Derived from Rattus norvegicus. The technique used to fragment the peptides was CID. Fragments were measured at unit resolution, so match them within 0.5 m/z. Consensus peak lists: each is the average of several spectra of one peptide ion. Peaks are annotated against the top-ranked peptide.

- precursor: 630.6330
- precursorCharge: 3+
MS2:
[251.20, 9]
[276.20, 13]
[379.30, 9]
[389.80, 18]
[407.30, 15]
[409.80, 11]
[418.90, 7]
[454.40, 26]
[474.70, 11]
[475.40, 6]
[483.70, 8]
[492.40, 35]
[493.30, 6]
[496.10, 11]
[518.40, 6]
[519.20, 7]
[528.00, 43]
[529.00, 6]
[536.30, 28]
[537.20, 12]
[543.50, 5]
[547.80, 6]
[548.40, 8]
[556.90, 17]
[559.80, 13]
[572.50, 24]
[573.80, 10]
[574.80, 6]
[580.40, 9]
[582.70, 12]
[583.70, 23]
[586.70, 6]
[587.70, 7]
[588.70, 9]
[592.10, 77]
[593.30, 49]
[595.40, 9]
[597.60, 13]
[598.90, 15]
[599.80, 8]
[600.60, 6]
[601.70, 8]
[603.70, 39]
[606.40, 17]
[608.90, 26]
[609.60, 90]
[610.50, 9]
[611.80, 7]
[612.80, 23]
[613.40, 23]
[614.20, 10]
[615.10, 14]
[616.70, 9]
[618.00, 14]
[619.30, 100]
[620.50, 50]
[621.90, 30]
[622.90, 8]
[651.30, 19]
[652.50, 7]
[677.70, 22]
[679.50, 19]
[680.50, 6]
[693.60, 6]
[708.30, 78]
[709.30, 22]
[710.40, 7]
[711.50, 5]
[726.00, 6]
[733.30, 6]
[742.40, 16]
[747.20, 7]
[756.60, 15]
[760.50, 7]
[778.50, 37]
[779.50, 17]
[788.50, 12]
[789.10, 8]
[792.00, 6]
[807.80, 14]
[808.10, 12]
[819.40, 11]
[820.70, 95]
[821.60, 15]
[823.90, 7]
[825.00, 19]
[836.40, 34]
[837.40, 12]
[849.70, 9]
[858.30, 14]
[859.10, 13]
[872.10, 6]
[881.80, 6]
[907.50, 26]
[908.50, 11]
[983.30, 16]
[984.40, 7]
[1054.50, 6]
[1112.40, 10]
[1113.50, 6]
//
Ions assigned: y2+ +TR = 276.20, y3+ +M = 407.30, y4+ +E = 536.30, y5+ +D = 651.30, y6+ +G = 708.30, y7+ +Q = 836.40, y7++ = 418.90, y8++ +M[Oxidation] = 492.40, y9+ +E = 1112.40, y9++ = 556.90, y10++ +V = 606.40, y14++ = 756.60, y15++ +H = 825.00, b3+ +KIH = 379.30, b6+ +GGS = 580.40, b7+ +V = 679.50, b8+ +V = 778.50, b8++ = 389.80, b9+ +E = 907.50, b9++ = 454.40, b10+ +M[Oxidation] = 1054.50, b10++ = 528.00, b11++ +Q = 592.10, b14++ +GDE = 742.40, b15++ +M = 807.80, y7-NH3+ = 819.40, b5-H2O+ = 475.40, b8-H2O+ = 760.50, y4+ iso1 = 537.20, b7+ iso1 = 680.50, y6+ iso1 = 709.30, b8+ iso1 = 779.50, y7+ iso1 = 837.40, b9+ iso1 = 908.50, y9+ iso1 = 1113.50
Peptide: KIHGGSVVEM[Oxidation]QGDEMTR
Confidence in the match: 99%
Alternative assignments: none
Mods: oxidation on M10; Calculated mass: 1888.8771 Da; From protein: Isocitrate dehydrogenase [NADP] cytoplasmic (Idh1, P41562); Residues: 4-20